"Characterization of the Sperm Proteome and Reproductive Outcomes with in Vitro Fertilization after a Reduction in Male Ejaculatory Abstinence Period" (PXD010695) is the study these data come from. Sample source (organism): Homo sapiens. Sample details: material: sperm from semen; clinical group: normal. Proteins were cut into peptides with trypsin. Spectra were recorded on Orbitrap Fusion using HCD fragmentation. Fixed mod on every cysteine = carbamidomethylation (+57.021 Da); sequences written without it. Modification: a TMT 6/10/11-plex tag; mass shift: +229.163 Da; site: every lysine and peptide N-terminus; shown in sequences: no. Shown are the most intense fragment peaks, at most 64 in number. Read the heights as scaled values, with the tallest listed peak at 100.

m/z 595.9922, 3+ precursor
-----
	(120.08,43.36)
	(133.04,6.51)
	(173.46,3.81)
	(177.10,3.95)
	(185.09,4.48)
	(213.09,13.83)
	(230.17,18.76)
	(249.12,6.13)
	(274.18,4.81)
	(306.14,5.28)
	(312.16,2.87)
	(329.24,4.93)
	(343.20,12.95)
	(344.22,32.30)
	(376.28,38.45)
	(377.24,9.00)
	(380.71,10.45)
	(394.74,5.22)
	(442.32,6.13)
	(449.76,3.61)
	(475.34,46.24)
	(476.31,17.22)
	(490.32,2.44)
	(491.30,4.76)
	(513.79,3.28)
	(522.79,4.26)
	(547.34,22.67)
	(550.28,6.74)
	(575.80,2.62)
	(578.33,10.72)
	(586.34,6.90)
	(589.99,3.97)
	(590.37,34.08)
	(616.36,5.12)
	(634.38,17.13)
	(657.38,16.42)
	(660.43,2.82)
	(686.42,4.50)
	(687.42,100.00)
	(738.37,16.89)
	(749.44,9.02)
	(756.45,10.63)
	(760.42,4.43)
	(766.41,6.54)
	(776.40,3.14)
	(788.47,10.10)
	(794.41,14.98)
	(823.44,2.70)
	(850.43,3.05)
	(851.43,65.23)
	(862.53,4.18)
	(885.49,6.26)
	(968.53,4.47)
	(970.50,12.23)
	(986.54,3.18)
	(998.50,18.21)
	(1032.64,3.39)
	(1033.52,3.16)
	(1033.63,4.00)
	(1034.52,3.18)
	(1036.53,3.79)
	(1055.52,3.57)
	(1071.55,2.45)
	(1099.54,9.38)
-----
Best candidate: FVASCGFTPDVK
Estimated confidence: 99%
Calculated mass: 1784.9537 Da | Intensity explained: 74% | Bond coverage: 11 of 11 | Precursor neutral mass: 1784.955 Da | Order not fixed by the main ion series: none
Ions assigned: 120.08 imm F | 133.04 imm C(cam) | 185.09 internal PD-CO | 213.09 internal PD | 230.17 tag ion | 249.12 internal FT | 306.14 internal GFT | 312.16 internal PDV | 344.22 y4++ | 376.28 y1 | 377.24 b1 | 394.74 y5++ | 475.34 y2 | 476.31 b2 | 547.34 b3 | 589.99 p-H2O+++ | 590.37 y3 | 616.36 b4-H2O | 634.38 b4 | 687.42 y4 | 766.41 a5 | 776.40 b5-H2O | 788.47 y5 | 794.41 b5 | 823.44 a6 | 851.43 b6 | 970.50 a7 | 998.50 b7 | 1071.55 a8 | 1099.54 b8